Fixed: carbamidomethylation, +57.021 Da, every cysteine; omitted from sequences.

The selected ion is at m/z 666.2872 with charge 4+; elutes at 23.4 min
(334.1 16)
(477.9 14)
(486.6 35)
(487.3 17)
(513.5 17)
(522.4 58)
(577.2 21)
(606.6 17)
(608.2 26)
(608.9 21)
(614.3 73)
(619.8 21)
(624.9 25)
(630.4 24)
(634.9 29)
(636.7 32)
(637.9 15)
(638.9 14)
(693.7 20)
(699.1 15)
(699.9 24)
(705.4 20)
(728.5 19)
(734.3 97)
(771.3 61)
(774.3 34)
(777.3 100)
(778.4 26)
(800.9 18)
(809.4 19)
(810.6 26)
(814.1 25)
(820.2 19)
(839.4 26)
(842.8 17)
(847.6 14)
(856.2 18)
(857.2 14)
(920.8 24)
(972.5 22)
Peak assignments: y5 614.3, y6 774.3, y8 972.5, y9²⁺ 522.4, y11²⁺ 608.2, y14²⁺ 800.9, y15³⁺ 577.2, y16³⁺ 619.8, y19³⁺ 734.3, y20³⁺ 777.3, y21³⁺ 820.2, b3 334.1, b14²⁺ 810.6, y22³⁺ or b22³⁺ 839.4
Likeliest peptide: M(ox)GEESQQQQEQKGDAPTCGICHK (0.99)
Formula: C104H168N34O42S3; Matched intensity: 49%; Bonds covered: 11 of 22; Measured neutral mass: 2661.120 Da; Order taken from the database: M1-G2, S5-Q7, E10-K12, G13-D14, P16-T17, G19-K23

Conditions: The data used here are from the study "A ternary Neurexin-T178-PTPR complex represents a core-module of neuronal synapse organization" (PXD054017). Organisms in this study: Mus musculus and Rattus norvegicus. Digestion of the proteins employed trypsin. Fragmentation type: CID. Fragment masses are of low resolution, good to about 0.5 m/z.